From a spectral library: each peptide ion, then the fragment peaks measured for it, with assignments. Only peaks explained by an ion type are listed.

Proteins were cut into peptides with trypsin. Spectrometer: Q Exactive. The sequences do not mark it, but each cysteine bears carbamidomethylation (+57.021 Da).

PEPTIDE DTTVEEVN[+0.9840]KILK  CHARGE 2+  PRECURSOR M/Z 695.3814
147.112 ... 23 y1
173.127 ... 37 int. TV-CO
189.086 ... 10 a2
199.070 ... 11 b2-H2O
201.122 ... 40 int. TV
217.081 ... 18 b2
260.195 ... 13 y2
300.117 ... 100 b3-H2O
318.127 ... 13 b3
399.186 ... 22 b4-H2O
501.373 ... 20 y4
587.335 ... 5 y10++
616.399 ... 5 y5
686.372 ... 20 precursor-H2O++
715.468 ... 10 y6
844.510 ... 40 y7
973.549 ... 82 y8
1072.616 ... 27 y9
1173.657 ... 5 y10
Probability correct: 99%

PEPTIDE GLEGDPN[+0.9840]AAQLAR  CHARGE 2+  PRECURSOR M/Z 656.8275
143.117 ... 35 a2
171.112 ... 27 b2
175.118 ... 17 y1
284.086 ... 12 int. EGD-H2O
300.153 ... 2 b3
302.096 ... 8 int. EGD
421.228 ... 15 y8++
558.334 ... 5 y5
629.369 ... 21 y6
744.398 ... 2 y7
841.447 ... 100 y8
1013.496 ... 20 y10
1142.532 ... 2 y11
Probability correct: 99%